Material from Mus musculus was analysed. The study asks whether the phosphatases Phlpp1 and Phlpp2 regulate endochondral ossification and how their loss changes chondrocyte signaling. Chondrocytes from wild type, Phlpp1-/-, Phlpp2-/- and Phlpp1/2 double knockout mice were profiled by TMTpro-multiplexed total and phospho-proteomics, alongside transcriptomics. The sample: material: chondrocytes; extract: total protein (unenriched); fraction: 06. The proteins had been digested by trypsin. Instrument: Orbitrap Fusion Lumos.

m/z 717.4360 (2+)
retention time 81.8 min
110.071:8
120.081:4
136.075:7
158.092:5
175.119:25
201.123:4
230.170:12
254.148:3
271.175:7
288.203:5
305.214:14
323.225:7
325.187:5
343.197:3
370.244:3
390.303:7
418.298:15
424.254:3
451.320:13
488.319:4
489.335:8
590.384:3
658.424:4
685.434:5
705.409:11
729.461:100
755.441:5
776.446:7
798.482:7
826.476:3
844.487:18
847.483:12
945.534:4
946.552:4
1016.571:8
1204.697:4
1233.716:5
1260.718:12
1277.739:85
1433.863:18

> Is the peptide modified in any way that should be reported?
Yes, record a TMTpro tag on the N-terminus and deamidation on N4.

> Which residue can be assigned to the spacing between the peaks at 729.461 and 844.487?
A gap of 115.026 fits asparagine (N) with deamidation, residue mass 115.027.

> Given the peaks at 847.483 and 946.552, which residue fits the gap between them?
Gap 99.069: valine (V), residue mass 99.068.

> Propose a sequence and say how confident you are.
{"[+304.2071]-LATN[+0.9840]AAVTVLR": 0.99}

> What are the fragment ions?
729.461 (y(7)) | 175.119 (y(1)) | 1433.863 (precursor) | 844.487 (y(8)) | 418.298 (b(1)) | 305.214 (intact tag) | 847.483 (b(6)) | 705.409 (b(4)) | 1016.571 (y(10)) | 489.335 (b(2)) | 776.446 (b(5)) | 271.175 (y(2)-NH3) | 390.303 (a(1)) | 158.092 (y(1)-NH3) | 288.203 (y(2)) | 201.123 (int VT) | 945.534 (y(9)) | 658.424 (y(6)) | 488.319 (y(4)) | 946.552 (b(7)) | 590.384 (b(3)) | 343.197 (int AAVT) | 370.244 (y(3)-NH3) | 826.476 (y(8)-H2O)

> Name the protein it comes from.
T-complex protein 1 subunit theta (Cct8, P42932), residues 510 to 520; number of other genes with the same peptide: 1.

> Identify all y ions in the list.
y1, y2, y4, y6, y7, y8, y9 and y10.